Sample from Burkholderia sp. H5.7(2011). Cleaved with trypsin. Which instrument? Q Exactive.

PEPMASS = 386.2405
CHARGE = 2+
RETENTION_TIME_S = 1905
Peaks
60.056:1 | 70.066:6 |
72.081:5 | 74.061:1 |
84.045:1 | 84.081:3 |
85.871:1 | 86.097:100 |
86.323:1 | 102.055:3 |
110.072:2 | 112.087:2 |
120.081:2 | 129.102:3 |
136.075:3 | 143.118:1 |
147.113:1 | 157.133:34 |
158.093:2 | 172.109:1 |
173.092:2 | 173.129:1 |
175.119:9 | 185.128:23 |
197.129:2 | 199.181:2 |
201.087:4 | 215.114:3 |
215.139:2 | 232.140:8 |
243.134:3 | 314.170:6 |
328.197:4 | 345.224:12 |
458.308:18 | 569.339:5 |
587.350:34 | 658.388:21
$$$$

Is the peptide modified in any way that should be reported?
No, nothing to report.

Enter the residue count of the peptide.
The peptide is 7 residues long.

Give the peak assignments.
175.119  y1 +R
232.140  y2 +G
345.224  y3 +L
458.308  y4 +L
587.350  y5 +E
658.388  y6 +A
185.128  b2 +LA
314.170  b3 +E
158.093  y1-NH3
215.114  y2-NH3
328.197  y3-NH3
569.339  y5-H2O
157.133  a2
173.092  int. AE-CO
201.087  int. AE
215.139  int. EL-CO
243.134  int. EL
84.045  E-H2O immonium
86.097  L/I immonium
102.055  E immonium
112.087  R-NH3 immonium

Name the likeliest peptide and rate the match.
LAELLGR
Chance of being right: 99%
Runners-up: none

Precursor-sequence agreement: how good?
The m/z should be 386.2398 in theory, so the error is +1.8 ppm.